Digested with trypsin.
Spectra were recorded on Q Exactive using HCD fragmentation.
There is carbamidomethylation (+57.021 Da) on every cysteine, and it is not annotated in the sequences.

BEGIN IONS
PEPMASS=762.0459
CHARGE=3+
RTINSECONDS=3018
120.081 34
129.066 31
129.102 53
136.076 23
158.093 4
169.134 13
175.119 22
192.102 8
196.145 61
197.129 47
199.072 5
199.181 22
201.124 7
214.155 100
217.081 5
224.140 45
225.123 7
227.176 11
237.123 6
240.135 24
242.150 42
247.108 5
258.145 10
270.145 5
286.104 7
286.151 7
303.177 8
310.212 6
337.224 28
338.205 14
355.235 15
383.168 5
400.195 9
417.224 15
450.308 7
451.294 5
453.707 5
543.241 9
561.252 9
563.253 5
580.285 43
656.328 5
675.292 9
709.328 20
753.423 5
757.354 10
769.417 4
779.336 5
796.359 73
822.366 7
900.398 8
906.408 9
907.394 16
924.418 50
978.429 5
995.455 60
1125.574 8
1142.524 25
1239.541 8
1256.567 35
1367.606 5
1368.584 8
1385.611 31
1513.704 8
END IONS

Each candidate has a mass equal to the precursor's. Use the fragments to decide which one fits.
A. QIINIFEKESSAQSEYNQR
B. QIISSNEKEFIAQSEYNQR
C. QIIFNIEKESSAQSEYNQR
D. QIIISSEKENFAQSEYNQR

Answer: D
Matches among the b and y ions: 10 for A, 10 for B, 10 for C and 15 for D.

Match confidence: 0.99
Peak labels: 214.155 (a2), 796.359 (y6), 995.455 (y8), 924.418 (y7), 224.140 (b2-H2O), 580.285 (y4), 242.150 (b2), 1256.567 (y10), 120.081 (imm. F), 1385.611 (y11), 337.224 (b3-H2O), 1142.524 (y9), 240.135 (EK-H2O internal), 136.076 (imm. Y), 175.119 (y1), 199.181 (II-CO internal), 709.328 (y5), 907.394 (y7-NH3), 355.235 (b3), 417.224 (y3), 338.205 (b3-NH3), 227.176 (II internal), 258.145 (EK internal), 757.354 (y12 2+), 906.408 (y7-H2O), 400.195 (y3-NH3), 303.177 (y2), 900.398 (y15-NH3 2+), 1513.704 (y12), 1125.574 (b10-NH3), 1368.584 (y11-NH3), 1239.541 (y10-NH3), 225.123 (b2-NH3), 450.308 (b4-H2O), 286.151 (y2-NH3), 201.124 (IS internal), 453.707 (y7-H2O 2+), 199.072 (SE-H2O internal), 563.253 (y4-NH3), 1367.606 (y11-H2O), 978.429 (y8-NH3), 779.336 (y6-NH3), 217.081 (SE internal), 451.294 (b4-NH3), 158.093 (y1-NH3)